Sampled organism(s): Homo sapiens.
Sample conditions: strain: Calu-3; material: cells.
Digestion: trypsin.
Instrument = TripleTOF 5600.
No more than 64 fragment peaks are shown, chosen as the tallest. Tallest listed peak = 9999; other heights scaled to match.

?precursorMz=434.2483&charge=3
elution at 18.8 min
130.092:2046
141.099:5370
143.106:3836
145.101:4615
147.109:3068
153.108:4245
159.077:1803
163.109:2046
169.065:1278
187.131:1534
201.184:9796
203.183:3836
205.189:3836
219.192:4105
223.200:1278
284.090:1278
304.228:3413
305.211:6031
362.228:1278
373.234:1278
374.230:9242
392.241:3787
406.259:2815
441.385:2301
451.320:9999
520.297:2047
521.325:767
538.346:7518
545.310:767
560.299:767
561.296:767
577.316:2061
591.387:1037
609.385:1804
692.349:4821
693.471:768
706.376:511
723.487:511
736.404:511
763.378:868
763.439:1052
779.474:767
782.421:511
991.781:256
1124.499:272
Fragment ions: 305.211 is cleaved tag; 392.241 is b(1)+; 451.320 is y(1)+; 520.297 is b(2)+; 521.325 is y(2)-NH3+; 538.346 is y(2)+; 560.299 is b(3)-NH3+; 577.316 is b(3)+; 591.387 is y(3)-H2O+; 609.385 is y(3)+; 692.349 is b(4)+; 763.378 is b(5)+; 763.439 is y(5)-H2O+
Best hit: (itraq8)-SQGDASK(itraq8)
Certainty: very strong, 98%
Modified residues: an iTRAQ 8-plex tag on the N-terminus and an iTRAQ 8-plex tag on K7
Formula: C40[13C]14H93N15[15N]2O19
Monoisotopic mass: 1299.7244 Da
Bonds covered: 6 of 6
Measured neutral mass: 1299.723 Da